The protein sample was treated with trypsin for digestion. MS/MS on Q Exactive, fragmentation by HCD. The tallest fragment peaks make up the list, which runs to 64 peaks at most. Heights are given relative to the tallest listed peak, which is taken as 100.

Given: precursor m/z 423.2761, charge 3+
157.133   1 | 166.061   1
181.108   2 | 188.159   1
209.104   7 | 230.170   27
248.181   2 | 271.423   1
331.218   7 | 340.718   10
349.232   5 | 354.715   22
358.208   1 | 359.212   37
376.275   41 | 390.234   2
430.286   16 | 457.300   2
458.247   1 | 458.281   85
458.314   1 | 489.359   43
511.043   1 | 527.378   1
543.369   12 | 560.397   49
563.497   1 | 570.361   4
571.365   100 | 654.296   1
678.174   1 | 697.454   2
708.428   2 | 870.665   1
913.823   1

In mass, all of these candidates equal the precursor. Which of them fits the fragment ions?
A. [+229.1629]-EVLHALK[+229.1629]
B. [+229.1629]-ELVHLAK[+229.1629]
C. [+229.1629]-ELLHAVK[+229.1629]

(A)
The number of matched b and y ions is 11 for A, 8 for B and 2 for C.

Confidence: 0.99
Fragment assignments: 376.275: y(1), 489.359: y(2), 560.397: y(3), 697.454: y(4), 349.232: y(4)^2+, 359.212: b(1), 458.281: b(2), 571.365: b(3), 708.428: b(4), 354.715: b(4)^2+, 390.234: b(5)^2+, 340.718: y(4)-17^2+, 331.218: a(1), 430.286: a(2), 543.369: a(3), 181.108: HA-28 internal, 209.104: HA internal, 230.170: tag ion